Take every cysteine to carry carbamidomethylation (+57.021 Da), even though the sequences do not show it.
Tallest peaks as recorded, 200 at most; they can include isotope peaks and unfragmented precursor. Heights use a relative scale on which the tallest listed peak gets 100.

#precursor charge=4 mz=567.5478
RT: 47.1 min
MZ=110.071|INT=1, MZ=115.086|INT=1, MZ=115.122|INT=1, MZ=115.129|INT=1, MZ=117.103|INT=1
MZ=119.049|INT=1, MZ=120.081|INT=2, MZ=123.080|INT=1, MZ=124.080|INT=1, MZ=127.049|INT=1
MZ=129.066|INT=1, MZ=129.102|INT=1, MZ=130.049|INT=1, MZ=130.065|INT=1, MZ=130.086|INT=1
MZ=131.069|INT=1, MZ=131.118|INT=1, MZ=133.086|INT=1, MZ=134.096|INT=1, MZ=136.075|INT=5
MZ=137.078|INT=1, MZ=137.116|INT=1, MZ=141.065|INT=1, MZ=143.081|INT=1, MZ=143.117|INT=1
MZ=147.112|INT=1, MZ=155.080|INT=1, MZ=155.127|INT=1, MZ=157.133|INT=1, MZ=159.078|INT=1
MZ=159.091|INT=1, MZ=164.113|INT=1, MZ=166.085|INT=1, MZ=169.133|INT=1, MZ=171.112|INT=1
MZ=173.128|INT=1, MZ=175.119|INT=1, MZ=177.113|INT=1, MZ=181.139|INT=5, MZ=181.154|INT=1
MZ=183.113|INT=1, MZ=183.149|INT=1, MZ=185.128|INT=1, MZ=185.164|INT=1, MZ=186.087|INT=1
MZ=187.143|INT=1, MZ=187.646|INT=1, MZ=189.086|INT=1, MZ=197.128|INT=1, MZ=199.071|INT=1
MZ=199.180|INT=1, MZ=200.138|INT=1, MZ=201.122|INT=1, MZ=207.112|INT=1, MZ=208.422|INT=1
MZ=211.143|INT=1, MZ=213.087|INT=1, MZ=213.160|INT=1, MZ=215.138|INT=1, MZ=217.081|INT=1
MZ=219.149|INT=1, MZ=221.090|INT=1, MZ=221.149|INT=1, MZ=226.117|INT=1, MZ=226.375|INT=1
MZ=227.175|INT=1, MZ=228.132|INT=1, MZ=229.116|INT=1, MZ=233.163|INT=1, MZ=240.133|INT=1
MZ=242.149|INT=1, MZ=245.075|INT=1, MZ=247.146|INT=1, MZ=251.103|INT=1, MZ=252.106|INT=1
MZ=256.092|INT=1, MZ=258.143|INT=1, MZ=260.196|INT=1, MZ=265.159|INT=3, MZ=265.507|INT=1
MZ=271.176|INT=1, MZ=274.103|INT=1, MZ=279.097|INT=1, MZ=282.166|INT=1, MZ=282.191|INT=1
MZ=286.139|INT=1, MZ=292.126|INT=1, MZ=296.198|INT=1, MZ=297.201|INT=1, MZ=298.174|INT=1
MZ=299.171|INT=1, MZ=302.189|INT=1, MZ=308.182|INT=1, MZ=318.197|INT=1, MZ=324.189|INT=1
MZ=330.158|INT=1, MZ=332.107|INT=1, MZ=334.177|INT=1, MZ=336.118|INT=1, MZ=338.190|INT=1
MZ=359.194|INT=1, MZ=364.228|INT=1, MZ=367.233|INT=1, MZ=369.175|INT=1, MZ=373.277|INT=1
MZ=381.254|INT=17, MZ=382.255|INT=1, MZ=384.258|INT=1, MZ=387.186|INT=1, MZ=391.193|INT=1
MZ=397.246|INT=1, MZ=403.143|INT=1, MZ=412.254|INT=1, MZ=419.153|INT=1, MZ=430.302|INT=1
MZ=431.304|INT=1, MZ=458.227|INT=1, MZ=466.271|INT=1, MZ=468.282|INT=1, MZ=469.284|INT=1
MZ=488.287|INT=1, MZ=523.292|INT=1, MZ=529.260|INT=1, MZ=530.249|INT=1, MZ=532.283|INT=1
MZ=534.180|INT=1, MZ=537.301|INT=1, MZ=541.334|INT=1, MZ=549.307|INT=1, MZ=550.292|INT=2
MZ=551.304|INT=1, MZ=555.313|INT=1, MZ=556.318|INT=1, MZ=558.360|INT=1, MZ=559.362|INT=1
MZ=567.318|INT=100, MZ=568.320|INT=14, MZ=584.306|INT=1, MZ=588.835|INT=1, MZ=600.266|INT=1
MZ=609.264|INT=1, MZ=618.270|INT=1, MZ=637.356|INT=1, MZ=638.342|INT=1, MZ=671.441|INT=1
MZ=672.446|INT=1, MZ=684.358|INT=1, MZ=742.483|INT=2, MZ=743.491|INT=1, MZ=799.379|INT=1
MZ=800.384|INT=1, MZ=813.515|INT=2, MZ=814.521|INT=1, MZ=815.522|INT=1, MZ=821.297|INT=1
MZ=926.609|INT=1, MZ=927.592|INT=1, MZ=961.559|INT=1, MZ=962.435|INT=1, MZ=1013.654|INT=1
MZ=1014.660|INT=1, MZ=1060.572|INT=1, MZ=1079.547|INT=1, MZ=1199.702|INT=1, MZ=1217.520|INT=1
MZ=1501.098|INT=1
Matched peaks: {"147.11": "y1 +K", "260.20": "y2 +L", "373.28": "y3 +L", "187.14": "y3 2+", "430.30": "y4 +G", "558.36": "y5 +Q", "671.44": "y6 +I", "742.48": "y7 +A", "813.52": "y8 +A", "926.61": "y9 +L", "1199.70": "y12 +GDT", "129.10": "y1-H2O", "130.09": "y1-NH3", "541.33": "y5-NH3", "240.13": "int VAS-H2O", "256.09": "int GDT-H2O", "258.14": "int VAS", "274.10": "int GDT", "299.17": "int IQG", "332.11": "int SED", "336.12": "int DYG", "387.19": "int VASE", "403.14": "int ASED", "412.25": "int IQGL", "136.08": "imm Y", "137.08": "imm Y 13C", "187.65": "y3 2+ 13C", "431.30": "y4 13C", "559.36": "y5 13C", "672.45": "y6 13C", "743.49": "y7 13C", "814.52": "y8 13C", "815.52": "y8 13C2"}
Assignment: [+42.0106]-M[+15.9949]TLVASEDYGDTLAAIQGLLK
Certainty: probable, 90%
Other possibilities: none close
PTMs: acetylation on the N-terminus and oxidation on M1
Formula: C99H163N23O35S
Share of listed intensity explained: 12%
Bonds covered: 10 of 20
From protein: Spectrin alpha chain, non-erythrocytic 1 (SPTAN1, Q13813)
Taxon: Homo sapiens
Order not shown by the fragments: M1-Y9, G10-T12

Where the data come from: The sample originates from Homo sapiens. Sample details: material: primary proximal tubular epithelial cells; method: SILAC spike-in (heavy reference), Q Exactive. The experiment used HCD for fragmentation.